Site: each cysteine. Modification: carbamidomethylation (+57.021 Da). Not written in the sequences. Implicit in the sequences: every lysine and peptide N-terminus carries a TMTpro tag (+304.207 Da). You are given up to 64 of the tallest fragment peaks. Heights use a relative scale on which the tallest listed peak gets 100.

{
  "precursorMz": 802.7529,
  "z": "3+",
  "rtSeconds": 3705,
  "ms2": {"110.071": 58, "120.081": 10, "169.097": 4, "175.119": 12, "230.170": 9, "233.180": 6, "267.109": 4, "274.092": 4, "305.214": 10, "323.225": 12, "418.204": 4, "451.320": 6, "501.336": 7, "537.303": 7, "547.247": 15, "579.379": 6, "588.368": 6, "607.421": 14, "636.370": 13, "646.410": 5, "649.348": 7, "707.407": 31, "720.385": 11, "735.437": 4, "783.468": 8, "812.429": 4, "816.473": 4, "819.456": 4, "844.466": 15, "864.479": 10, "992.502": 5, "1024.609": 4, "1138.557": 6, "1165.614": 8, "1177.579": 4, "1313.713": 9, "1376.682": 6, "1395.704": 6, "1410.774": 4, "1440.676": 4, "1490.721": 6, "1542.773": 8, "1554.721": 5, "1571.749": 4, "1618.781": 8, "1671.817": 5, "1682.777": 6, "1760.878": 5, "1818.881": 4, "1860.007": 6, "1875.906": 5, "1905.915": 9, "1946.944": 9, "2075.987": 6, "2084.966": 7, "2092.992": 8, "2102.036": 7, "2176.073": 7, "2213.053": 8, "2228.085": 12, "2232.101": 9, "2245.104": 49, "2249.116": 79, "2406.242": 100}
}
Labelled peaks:
y1	175.119
y3	418.204
y4	547.247
y7	1165.614
y9	1395.704
y10	1542.773
y11	1671.817
y12	1818.881
y13	1905.915
b2	501.336
b3	588.368
b4	735.437
b5	864.479
b11	1860.007
precursor	2406.242
imm F	120.081
tag ion	305.214
Proposed peptide: PVSFEFTEAKDENER (prob. 99%)
Modifications: only the fixed ones
Calculated mass: 2405.2360 Da
Precursor error: +0.4 ppm
Bonds covered: 9 of 14
Taxon: Rattus norvegicus
Observed mass: 2405.237 Da

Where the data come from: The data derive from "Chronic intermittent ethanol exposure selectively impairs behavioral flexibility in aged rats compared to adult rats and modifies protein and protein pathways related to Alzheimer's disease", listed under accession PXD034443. The sample derives from Rattus norvegicus. Sample conditions: material: hippocampus; time: aged (70 weeks old at start); tmt mix: ethanol gavage and water gavage rats; fraction: 24. The protein sample was treated with trypsin for digestion. Mass spectrometer used: Q Exactive HF.